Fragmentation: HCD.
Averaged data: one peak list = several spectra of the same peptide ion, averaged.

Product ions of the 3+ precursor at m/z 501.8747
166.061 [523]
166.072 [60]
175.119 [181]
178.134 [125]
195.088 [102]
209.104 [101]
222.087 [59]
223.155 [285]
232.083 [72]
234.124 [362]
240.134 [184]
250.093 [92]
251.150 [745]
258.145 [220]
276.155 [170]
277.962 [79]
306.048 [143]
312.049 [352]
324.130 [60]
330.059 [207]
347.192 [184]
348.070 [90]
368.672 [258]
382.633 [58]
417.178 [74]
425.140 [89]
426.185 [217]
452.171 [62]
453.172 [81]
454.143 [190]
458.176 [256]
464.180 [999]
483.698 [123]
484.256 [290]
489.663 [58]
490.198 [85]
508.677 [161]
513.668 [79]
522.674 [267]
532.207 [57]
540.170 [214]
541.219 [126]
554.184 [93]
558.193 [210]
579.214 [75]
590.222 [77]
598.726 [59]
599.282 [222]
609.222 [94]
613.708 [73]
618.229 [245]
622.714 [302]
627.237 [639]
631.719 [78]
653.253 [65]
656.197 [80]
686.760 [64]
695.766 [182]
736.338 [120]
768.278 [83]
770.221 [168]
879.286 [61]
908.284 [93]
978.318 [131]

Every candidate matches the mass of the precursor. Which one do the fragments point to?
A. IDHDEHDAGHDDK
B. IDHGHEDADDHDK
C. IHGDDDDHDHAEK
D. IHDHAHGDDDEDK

Option: C; peptide: IHGDDDDHDHAEK.

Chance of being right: 0.99
Peak labels: 464.180 y12^3, 251.150 b2, 627.237 y11^2, 484.256 y4, 223.155 a2, 368.672 y6^2, 618.229 y11-18^2, 599.282 y5, 258.145 y2-18, 426.185 y7^2, 347.192 y3, 695.766 y12^2, 276.155 y2, 483.698 y8^2, 736.338 y6, 195.088 int HG, 209.104 int HA, 425.140 int HGDD, 768.278 b7, 453.172 b8^2, 579.214 b10^2, 417.178 y7-18^2, 653.253 b6, 686.760 y12-18^2, 324.130 int DHA, 598.726 y10^2, 532.207 y9-18^2